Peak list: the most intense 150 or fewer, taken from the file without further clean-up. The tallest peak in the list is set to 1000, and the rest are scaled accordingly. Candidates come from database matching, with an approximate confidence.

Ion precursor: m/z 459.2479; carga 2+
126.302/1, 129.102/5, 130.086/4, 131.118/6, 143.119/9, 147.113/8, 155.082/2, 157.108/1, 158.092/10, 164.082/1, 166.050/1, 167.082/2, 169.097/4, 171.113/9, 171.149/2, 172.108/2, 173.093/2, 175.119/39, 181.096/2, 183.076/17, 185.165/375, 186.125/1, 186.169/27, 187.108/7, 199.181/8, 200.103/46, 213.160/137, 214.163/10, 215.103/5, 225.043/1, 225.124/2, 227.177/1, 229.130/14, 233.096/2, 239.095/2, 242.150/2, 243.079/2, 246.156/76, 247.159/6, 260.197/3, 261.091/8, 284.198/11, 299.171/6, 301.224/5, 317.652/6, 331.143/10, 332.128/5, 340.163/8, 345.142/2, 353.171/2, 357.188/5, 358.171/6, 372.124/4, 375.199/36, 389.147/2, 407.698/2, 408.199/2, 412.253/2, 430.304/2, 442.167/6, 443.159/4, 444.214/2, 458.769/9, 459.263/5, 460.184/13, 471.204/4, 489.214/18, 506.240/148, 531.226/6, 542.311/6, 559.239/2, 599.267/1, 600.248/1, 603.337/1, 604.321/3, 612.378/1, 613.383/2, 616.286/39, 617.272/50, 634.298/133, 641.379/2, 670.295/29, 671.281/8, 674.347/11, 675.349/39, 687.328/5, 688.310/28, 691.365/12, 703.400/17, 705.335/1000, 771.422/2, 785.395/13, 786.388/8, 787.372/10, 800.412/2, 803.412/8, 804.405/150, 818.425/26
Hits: {"LVAQMEAR": 0.99}
Elemental formula: C38H68N12O12S
Mass error: +1.3 ppm
Bonds covered: 7 of 7
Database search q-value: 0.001
From protein: Spectrin beta chain, non-erythrocytic 1 isoform X1 (LOC113507246, A0A7E5WZP3)
Organism: Trichoplusia ni
Order not shown by the fragments: none
Annotation:
143.119	int. VA-CO
157.108	y1-H2O
158.092	y1-NH3
171.113	int. VA
172.108	int. AQ-CO
175.119	y1
185.165	a2
186.169	a2 iso1
200.103	int. AQ
213.160	b2
214.163	b2 iso1
229.130	y2-NH3
233.096	int. ME-CO
243.079	int. ME-H2O
246.156	y2
247.159	y2 iso1
261.091	int. ME
284.198	b3
299.171	int. VAQ
317.652	y5(2+)
331.143	int. AQM
332.128	int. MEA
353.171	y6(2+)
357.188	y3-H2O
358.171	y3-NH3
375.199	y3
389.147	int. QME
412.253	b4
460.184	int. AQME
489.214	y4-NH3
506.240	y4
616.286	y5-H2O
617.272	y5-NH3
634.298	y5
687.328	y6-H2O
688.310	y6-NH3
705.335	y6
786.388	y7-H2O
787.372	y7-NH3
804.405	y7

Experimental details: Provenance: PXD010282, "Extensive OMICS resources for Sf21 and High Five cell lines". The study's record names Spodoptera frugiperda and Trichoplusia ni. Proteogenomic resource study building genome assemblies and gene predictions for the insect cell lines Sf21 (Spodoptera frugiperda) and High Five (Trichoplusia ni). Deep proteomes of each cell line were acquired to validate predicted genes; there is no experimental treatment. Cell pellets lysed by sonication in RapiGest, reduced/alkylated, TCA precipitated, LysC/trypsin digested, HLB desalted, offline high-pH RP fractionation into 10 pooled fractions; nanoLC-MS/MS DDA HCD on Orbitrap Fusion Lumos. Conditions of this sample: strain: High Five; material: cells; extract: tryptic peptides, high pH reversed-phase prefractionated; method: MaxQuant Andromeda peak list, HCD FTMS. Digestion of the proteins employed trypsin. Charge deconvolution was applied to those fragments whose charge was readable.